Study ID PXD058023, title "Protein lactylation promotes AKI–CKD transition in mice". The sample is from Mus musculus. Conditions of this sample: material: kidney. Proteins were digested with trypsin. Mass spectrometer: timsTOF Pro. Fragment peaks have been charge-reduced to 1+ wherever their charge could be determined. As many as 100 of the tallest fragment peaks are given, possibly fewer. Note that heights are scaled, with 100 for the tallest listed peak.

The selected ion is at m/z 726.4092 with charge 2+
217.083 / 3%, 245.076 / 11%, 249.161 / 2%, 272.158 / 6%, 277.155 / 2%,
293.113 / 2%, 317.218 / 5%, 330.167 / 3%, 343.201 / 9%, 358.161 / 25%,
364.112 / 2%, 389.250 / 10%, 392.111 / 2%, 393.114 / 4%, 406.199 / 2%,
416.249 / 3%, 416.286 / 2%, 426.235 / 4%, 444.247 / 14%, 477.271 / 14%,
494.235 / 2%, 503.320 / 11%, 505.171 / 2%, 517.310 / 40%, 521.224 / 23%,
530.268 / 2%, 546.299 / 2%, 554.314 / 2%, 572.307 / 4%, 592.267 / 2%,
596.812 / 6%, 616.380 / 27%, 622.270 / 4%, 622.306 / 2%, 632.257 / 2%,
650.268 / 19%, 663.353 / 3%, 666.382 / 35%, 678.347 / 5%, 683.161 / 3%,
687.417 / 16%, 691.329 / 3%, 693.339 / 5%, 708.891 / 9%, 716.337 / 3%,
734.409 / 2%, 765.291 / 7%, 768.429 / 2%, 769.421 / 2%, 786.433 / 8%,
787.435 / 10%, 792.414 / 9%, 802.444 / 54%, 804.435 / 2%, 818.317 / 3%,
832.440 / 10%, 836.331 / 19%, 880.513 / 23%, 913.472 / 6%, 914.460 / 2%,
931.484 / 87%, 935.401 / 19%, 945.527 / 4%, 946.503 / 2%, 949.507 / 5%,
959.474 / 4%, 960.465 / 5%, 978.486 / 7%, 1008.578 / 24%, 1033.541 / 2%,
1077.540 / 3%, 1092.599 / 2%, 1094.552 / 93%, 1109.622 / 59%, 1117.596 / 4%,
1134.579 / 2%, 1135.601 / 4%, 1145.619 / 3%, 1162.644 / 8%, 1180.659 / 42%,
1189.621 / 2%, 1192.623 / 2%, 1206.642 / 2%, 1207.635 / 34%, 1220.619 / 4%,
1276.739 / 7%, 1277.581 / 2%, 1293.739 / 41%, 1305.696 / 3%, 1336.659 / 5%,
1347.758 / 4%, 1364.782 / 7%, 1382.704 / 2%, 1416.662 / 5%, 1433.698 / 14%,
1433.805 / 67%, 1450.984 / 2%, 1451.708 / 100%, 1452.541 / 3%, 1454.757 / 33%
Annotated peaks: 931.484: b8-H2O; 1109.622: y9; 1180.659: y10; 1293.739: y11; 666.382: y6; 1008.578: y8; 880.513: y7; 444.247: b5; 503.320: y5; 343.201: b4; 1162.644: y10-H2O; 786.433: b7; 1364.782: y12; 272.158: b3; 317.218: y3; 949.507: b8; 1347.758: y12-NH3; 426.235: b5-H2O; 1135.601: b10; 1117.596: b10-H2O; 572.307: b6; 1305.696: b12; 416.249: a5; 416.286: y4; 1206.642: b11; 769.421: b7-NH3; 1092.599: y9-NH3; 1189.621: b11-NH3; 768.429: b7-H2O
Ranking:
1) SALATQK[hydroxyisobutyryl]YSVAVK - very likely, 90%
Modified residues: hydroxyisobutyrylation on K7 | Molecular formula: C65H110N16O21 | Theoretical neutral mass: 1450.8031 Da | Mass error: +0.5 ppm | Source protein: Isocitrate dehydrogenase [NADP], mitochondrial (Idh2, P54071) | Termini: one end was not made by the enzyme | Order taken from the database: none